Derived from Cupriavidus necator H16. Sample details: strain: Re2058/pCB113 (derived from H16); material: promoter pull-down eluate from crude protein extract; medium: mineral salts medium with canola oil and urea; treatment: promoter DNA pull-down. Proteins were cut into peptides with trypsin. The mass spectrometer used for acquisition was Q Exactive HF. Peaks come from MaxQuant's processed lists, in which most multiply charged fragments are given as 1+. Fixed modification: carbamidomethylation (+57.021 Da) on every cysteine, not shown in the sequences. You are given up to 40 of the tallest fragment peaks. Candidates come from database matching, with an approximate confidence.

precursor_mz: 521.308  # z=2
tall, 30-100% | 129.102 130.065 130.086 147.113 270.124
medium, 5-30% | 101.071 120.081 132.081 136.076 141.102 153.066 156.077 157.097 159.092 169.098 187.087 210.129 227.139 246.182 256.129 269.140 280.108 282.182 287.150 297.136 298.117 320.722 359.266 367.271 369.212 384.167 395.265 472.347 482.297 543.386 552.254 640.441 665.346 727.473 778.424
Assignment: QWSPALLVK
Confidence: likely, 65%
Close rivals: QWSPAILVK, long shot, 35%
Leucine and isoleucine cannot be told apart here.
Neutral mass: 1040.601 Da
Explained peaks for the first candidate:
* 147.113 = y1
* 246.182 = y2
* 359.266 = y3
* 472.347 = y4
* 543.386 = y5
* 640.441 = y6
* 320.722 = y6(2+)
* 727.473 = y7
* 129.102 = y1-H2O
* 130.086 = y1-NH3
* 297.136 = b2-H2O
* 298.117 = b2-NH3
* 384.167 = b3-H2O
* 552.254 = b5-H2O
* 665.346 = b6-H2O
* 778.424 = b7-H2O
* 101.071 = a1
* 287.150 = a2
* 141.102 = int(PA-CO)
* 169.098 = int(PA)
* 256.129 = int(SPA)
* 282.182 = int(PAL)
* 369.212 = int(SPAL)
* 395.265 = int(PALL)
* 159.092 = imm. W